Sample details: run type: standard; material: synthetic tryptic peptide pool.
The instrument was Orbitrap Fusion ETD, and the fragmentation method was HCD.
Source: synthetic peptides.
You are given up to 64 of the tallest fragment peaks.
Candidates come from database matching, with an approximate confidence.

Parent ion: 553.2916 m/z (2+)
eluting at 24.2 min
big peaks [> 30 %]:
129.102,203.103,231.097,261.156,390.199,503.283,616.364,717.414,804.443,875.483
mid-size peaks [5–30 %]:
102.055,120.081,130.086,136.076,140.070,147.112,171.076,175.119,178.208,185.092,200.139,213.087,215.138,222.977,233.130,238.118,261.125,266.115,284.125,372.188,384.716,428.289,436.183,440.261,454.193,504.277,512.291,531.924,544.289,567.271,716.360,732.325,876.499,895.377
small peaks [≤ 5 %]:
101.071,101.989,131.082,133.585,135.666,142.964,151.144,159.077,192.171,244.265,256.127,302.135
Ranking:
#1 ETASTLIENK (99%)
PTMs: none | Chemical formula: C46H80N12O19 | Calculated mass: 1104.5663 Da | Precursor error: +2.1 ppm | Bonds covered: 8 of 9 | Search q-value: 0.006 | Neutral mass: 1104.569 Da | Specificity: one end was not made by the enzyme | Order not shown by the fragments: E1-T2
Ions assigned:
a1	102.06
y1-H2O	129.10
y1-NH3	130.09
int AS-CO	131.08
y1	147.11
int AS	159.08
a2	203.10
b2-H2O	213.09
int TL	215.14
b2	231.10
y2	261.16
b3-H2O	284.13
b3	302.14
y3-H2O	372.19
y3	390.20
y4	503.28
parent-H2O 2+	544.29
y5	616.36
y6	717.41
y7	804.44
y8	875.48